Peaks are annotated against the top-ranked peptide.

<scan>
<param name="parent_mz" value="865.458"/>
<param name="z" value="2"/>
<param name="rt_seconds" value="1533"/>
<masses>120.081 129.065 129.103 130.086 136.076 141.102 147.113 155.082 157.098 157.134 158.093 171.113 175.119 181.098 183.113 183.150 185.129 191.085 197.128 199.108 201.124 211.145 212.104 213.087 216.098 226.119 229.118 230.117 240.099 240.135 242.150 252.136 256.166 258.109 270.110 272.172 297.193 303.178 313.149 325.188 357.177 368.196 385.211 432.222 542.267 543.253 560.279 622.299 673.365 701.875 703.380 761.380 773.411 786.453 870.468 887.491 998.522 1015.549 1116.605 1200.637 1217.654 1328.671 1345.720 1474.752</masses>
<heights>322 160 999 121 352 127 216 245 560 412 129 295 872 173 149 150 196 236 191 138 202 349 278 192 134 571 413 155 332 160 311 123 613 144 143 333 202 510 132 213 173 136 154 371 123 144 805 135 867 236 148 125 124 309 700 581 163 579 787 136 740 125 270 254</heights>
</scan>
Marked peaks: a2 129.10; b2 157.10; y1-NH3 158.09; y1 175.12; internal VE-CO 201.12; internal VE 229.12; internal EQ-H2O 240.10; internal IQ 242.15; b3 256.17; internal EQ 258.11; y2 303.18; internal VEQ 357.18; b4 385.21; y3 432.22; y4-H2O 542.27; y4-NH3 543.25; y4 560.28; y5 673.37; y6 786.45; y7-NH3 870.47; y7 887.49; y8-NH3 998.52; y8 1015.55; y9 1116.61; y10-NH3 1200.64; y10 1217.65; y11-NH3 1328.67; y11 1345.72; y12 1474.75
Likeliest peptide: GVVEQTTQTIIQEQR, 99%
PTMs: none | Chemical formula: C72H124N22O27 | Share of listed intensity explained: 63% | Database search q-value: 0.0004 | Protein match: Band 7 domain-containing protein (NITMOv2_1147, A0A0K2G9F0) | Residues: 185-199 | Observed mass: 1728.901 Da | Order not fixed by the main ion series: G1-V2

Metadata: In terms of species, the sample is from Nitrospira moscoviensis. Recorded for this sample: strain: M-1; genome: NZ_CP011801.1; material: cells; medium: NOB mineral salts medium with nitrite; setting: membrane bioreactor, steady state; extract: membrane protein fraction (DDM solubilised). The enzyme used for digestion was trypsin. The measurements were made on Q Exactive.